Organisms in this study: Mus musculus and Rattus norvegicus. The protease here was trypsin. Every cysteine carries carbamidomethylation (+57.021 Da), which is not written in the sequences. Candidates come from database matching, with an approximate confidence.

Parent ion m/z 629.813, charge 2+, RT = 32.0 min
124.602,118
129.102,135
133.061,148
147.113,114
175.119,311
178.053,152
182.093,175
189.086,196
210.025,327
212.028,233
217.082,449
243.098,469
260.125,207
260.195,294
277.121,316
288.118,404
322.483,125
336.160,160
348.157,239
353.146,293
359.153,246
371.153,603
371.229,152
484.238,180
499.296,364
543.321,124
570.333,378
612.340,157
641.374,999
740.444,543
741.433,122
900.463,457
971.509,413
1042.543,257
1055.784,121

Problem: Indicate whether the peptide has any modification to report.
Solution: Negative.

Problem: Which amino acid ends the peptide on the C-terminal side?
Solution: Arginine (R)

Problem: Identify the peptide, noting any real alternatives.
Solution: SEAACVAAGPGIR, probability 0.99

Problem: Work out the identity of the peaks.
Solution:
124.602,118 [?]
129.102,135 [?]
133.061,148 [?]
147.113,114 [?]
175.119,311 [y1]
178.053,152 [?]
182.093,175 [?]
189.086,196 [a2]
210.025,327 [?]
212.028,233 [?]
217.082,449 [b2]
243.098,469 [?]
260.125,207 [a3]
260.195,294 [?]
277.121,316 [?]
288.118,404 [b3]
322.483,125 [?]
336.160,160 [?]
348.157,239 [?]
353.146,293 [?]
359.153,246 [b4]
371.153,603 [?]
371.229,152 [?]
484.238,180 [?]
499.296,364 [y5]
543.321,124 [?]
570.333,378 [y6]
612.340,157 [?]
641.374,999 [y7]
740.444,543 [y8]
741.433,122 [?]
900.463,457 [y9]
971.509,413 [y10]
1042.543,257 [y11]
1055.784,121 [?]

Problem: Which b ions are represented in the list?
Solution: b2, b3 and b4.

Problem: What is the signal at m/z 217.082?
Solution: m/z 217.082 is due to b2, that is, the first 2 residues (SE), charge 1+.